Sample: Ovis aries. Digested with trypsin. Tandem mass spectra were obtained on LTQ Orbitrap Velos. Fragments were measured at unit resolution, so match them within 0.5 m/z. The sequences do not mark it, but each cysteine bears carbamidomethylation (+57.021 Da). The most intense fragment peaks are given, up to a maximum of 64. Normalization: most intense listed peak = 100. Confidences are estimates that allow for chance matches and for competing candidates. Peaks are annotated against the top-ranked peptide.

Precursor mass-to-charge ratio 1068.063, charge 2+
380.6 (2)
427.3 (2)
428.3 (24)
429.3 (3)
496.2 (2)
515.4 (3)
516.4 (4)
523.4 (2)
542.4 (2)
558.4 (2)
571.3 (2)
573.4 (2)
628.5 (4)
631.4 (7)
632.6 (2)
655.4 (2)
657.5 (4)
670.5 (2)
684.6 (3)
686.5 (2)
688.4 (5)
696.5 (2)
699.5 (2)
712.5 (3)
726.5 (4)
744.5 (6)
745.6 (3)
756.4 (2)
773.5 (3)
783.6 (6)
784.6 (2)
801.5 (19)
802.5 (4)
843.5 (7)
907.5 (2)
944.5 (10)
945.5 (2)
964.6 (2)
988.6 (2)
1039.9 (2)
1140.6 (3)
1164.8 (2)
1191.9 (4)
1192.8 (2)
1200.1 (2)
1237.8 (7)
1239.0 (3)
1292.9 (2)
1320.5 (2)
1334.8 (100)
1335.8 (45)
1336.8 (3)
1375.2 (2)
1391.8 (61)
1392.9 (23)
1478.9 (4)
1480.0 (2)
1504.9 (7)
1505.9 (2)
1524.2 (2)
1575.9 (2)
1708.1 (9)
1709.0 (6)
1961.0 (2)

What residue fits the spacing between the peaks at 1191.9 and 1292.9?
Gap: 101.0 | Match: threonine (T) | Residue mass: 101.0

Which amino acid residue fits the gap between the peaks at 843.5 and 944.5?
The interval measures 101.0 and matches threonine (T), residue mass 101.0.

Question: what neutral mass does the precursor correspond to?
M = (m/z − 1.00728) × 2 = 2134.111 Da.

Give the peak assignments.
428.3 y4, 657.5 y7, 843.5 y9, 944.5 y10, 1140.6 y12, 1237.8 y13, 1334.8 y14, 1391.8 y15, 1504.9 y16, 1575.9 y17, 631.4 b6, 744.5 b7, 801.5 b8, 1191.9 b12, 1292.9 b13, 1478.9 b15, 1708.1 b18, 427.3 b4-H2O, 542.4 b5-H2O, 726.5 b7-H2O, 783.6 b8-H2O, 773.5 a8, 429.3 y4 iso1, 745.6 b7 iso1, 784.6 b8-H2O iso1, 802.5 b8 iso1, 945.5 y10 iso1, 1192.8 b12 iso1, 1335.8 y14 iso1, 1392.9 y15 iso1, 1480.0 b15 iso1, 1505.9 y16 iso1, 1709.0 b18 iso1

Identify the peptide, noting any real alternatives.
ALFLDALGPPPVTGEGGDPGVR
Posterior probability: 99%

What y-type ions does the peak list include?
y4, y7, y9, y10, y12, y13, y14, y15, y16 and y17.

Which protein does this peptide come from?
Inhibin alpha chain (JEQ12_009885, A0A836D6Z0), residues 34 to 55 (other genes whose proteins hold it: 1).